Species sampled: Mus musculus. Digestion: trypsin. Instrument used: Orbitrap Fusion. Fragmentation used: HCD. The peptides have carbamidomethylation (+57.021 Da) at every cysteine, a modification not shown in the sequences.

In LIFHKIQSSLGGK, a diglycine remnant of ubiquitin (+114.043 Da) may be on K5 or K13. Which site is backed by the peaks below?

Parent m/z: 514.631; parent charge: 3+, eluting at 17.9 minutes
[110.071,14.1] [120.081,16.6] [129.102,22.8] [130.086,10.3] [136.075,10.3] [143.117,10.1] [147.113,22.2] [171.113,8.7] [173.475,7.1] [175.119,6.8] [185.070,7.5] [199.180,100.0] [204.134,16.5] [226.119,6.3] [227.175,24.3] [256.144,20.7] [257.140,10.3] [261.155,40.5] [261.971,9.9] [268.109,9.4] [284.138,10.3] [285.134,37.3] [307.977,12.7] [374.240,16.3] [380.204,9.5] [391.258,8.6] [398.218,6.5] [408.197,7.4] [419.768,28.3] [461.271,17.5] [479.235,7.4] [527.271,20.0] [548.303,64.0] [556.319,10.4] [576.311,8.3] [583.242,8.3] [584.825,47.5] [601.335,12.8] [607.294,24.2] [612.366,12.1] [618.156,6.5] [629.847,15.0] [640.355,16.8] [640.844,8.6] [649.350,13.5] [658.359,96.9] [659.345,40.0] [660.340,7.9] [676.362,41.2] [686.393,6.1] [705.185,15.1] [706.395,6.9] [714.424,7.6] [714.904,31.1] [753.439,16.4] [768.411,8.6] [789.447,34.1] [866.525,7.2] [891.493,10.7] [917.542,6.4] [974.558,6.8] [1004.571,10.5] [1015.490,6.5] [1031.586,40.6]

The modification is on K5: LIFHK[GG]IQSSLGGK. A fit to y6 at 548.303, y7 at 676.362 and y8 at 789.447 is obtained with K5 and not with K13.

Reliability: confident, 99%
Marked peaks: 199.180 = a2, 658.359 = y11(2+), 548.303 = y6, 584.825 = b9(2+), 676.362 = y7, 1031.586 = y9, 261.155 = y3, 285.134 = int. FH, 789.447 = y8, 714.904 = y12(2+), 227.175 = b2, 129.102 = y1-18, 147.113 = y1, 527.271 = int. FHK[GG], 461.271 = y5, 640.355 = int. IFHK[GG], 120.081 = imm. F, 204.134 = y2, 753.439 = b5, 374.240 = b3, 110.071 = imm. H, 649.350 = y11-18(2+), 130.086 = y1-17, 257.140 = int. FH-28, 143.117 = int. LG-28, 380.204 = int. HK[GG], 171.113 = int. LG, 576.311 = b9-17(2+), 866.525 = b6, 398.218 = int. IFH